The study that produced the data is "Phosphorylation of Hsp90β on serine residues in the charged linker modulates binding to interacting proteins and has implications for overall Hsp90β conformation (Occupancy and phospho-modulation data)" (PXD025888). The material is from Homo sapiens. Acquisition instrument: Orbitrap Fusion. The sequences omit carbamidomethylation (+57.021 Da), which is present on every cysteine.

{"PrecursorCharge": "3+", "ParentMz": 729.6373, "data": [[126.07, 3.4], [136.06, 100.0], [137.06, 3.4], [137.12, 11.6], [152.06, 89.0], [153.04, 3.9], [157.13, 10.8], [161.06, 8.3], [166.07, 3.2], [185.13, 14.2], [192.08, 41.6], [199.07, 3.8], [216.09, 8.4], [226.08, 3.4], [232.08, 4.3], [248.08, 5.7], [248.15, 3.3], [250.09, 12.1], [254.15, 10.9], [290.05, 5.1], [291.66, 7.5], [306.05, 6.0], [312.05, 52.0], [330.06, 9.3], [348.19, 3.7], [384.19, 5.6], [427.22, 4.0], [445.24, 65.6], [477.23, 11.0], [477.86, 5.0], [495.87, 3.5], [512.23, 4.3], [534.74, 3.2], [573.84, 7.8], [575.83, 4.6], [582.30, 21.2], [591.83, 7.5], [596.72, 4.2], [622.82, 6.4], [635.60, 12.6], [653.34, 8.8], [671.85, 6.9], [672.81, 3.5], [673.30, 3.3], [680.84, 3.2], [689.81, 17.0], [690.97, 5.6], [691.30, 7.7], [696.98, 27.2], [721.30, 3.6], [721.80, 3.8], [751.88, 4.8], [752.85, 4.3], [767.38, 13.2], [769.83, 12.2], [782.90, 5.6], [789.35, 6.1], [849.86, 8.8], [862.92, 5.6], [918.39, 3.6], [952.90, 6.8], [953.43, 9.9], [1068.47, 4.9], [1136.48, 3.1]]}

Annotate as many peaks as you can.
348.19 is y2 +YR[+10.0083] | 445.24 is y3 +P | 582.30 is y4 +H | 291.66 is y4^2 | 653.34 is y5 +A | 767.38 is y6 +N | 384.19 is y6^2 | 953.43 is y8 +GE | 477.23 is y8^2 | 1068.47 is y9 +D | 534.74 is y9^2 | 721.30 is y12^2 +DEE | 789.35 is y13^2 +K[+8.0142] | 918.39 is y15^2 +EE | 185.13 is b2 +AL | 254.15 is b3-H3PO4 | 512.23 is b5-H3PO4 | 1136.48 is b10-H3PO4 | 952.90 is b17-H3PO4^2 | 157.13 is a2 | 696.98 is parent-H3PO4^3 | 721.80 is y12^2 13C

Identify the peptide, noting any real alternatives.
ALS[+79.9663]EEK[+8.0142]DEEDGENAHPYR[+10.0083] [confident]

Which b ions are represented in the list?
b2.